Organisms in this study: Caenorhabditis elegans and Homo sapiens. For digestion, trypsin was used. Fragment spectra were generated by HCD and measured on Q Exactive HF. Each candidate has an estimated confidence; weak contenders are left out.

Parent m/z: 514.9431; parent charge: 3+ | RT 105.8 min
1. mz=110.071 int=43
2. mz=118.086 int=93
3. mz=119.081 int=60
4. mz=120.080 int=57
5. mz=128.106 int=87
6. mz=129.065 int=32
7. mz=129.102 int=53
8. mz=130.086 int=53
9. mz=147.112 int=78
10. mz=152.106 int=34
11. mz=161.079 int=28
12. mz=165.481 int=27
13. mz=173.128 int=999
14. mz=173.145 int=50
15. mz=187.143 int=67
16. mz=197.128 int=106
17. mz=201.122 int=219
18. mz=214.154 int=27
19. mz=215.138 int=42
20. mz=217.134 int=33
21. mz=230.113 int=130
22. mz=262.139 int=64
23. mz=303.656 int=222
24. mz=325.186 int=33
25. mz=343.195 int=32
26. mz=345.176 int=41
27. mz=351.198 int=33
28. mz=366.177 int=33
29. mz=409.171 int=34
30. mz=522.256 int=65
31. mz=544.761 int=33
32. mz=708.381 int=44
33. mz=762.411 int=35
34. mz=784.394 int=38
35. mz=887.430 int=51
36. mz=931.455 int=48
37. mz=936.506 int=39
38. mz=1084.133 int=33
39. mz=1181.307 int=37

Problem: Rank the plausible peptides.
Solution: SILTQIDHILM(ox)DK (confident)

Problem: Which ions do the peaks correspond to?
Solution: 110.071 = imm(H), 129.102 = y1-H2O+, 130.086 = y1-NH3+, 147.112 = y1+, 173.128 = a2+, 187.143 = internal-LT-CO, 197.128 = internal-LT-H2O, 201.122 = b2+, 215.138 = internal-LT, 230.113 = internal-TQ, 262.139 = y2+, 325.186 = internal-LTQ-H2O, 343.195 = internal-LTQ, 345.176 = y3-CH4SO+, 366.177 = internal-IDH, 409.171 = y3+, 522.256 = y4+, 887.430 = y7+, 936.506 = y8-CH4SO+

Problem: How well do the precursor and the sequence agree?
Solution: The calculated m/z equals 514.9447; accordingly, the error equals -3.1 ppm.

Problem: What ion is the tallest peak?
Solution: The peak at m/z 173.128 is the ion a2+, which here means the first 2 residues (SI), charge 1+, minus CO.

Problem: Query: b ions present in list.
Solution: b2.